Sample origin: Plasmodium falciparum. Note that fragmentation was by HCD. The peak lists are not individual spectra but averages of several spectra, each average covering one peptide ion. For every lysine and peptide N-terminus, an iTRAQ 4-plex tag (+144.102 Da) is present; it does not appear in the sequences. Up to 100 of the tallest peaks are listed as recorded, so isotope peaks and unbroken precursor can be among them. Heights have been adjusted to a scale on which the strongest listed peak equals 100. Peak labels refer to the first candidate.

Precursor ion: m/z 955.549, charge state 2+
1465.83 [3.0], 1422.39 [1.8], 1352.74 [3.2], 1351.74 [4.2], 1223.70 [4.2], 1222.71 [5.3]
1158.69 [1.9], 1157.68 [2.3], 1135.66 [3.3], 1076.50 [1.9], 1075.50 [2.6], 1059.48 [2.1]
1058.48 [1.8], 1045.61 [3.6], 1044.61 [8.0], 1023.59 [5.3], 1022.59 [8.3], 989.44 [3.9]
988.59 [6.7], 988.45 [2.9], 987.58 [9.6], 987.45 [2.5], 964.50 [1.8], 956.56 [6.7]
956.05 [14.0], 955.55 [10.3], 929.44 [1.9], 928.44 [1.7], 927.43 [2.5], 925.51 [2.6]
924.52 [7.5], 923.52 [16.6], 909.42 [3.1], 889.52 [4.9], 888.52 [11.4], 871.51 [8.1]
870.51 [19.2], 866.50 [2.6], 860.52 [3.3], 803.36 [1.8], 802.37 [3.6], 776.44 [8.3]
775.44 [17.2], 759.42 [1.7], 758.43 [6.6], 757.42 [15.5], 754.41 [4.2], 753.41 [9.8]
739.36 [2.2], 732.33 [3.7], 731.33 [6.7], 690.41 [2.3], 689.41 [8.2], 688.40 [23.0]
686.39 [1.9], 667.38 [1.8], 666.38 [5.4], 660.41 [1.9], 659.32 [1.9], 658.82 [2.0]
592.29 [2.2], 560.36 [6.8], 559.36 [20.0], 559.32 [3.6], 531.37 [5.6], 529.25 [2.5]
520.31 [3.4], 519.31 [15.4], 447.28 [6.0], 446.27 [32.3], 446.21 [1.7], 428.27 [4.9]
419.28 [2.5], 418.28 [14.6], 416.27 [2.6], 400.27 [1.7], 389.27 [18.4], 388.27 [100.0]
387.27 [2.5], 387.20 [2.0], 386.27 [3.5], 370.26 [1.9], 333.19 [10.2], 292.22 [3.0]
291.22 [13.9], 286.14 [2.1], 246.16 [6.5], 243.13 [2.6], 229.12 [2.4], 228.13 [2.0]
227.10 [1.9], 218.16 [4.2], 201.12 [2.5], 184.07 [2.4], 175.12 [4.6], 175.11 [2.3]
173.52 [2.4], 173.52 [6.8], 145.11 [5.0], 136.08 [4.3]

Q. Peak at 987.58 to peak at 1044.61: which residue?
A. Gap: 57.03 | Match: glycine (G) | Residue mass: 57.02

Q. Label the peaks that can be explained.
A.
  145.11 cleaved tag
  201.12 internal SL
  218.16 a1
  243.13 internal LE
  246.16 b1
  291.22 y1
  292.22 y1 isotope
  333.19 b2
  370.26 y2-H2O
  388.27 y2
  389.27 y2 isotope
  418.28 a3
  419.28 a3 isotope
  428.27 b3-H2O
  446.27 b3
  447.28 b3 isotope
  519.31 y3
  520.31 y3 isotope
  531.37 a4
  559.36 b4
  560.36 b4 isotope
  660.41 a5
  666.38 y4
  667.38 y4 isotope
  688.40 b5
  689.41 b5 isotope
  690.41 b5 2nd isotope
  753.41 y5
  754.41 y5 isotope
  757.42 b6-H2O
  758.43 b6-H2O isotope
  759.42 b6-H2O 2nd isotope
  775.44 b6
  776.44 b6 isotope
  860.52 a7
  866.50 y6
  870.51 b7-H2O
  871.51 b7-H2O isotope
  888.52 b7
  889.52 b7 isotope
  923.52 y7
  924.52 y7 isotope
  925.51 y7 2nd isotope
  955.55 precursor++
  956.05 precursor++ isotope
  956.56 precursor++ 2nd isotope
  987.58 b8
  988.59 b8 isotope
  1022.59 y8
  1023.59 y8 isotope
  1044.61 b9
  1045.61 b9 isotope
  1135.66 y9
  1157.68 b10
  1158.69 b10 isotope
  1222.71 y10
  1223.70 y10 isotope
  1351.74 y11
  1352.74 y11 isotope

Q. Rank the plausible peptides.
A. TSLLESLVGLSFMPK
Certainty: 99%

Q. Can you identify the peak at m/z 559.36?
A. m/z 559.36 is due to b4, that is, the first 4 residues (TSLL), charge 1+.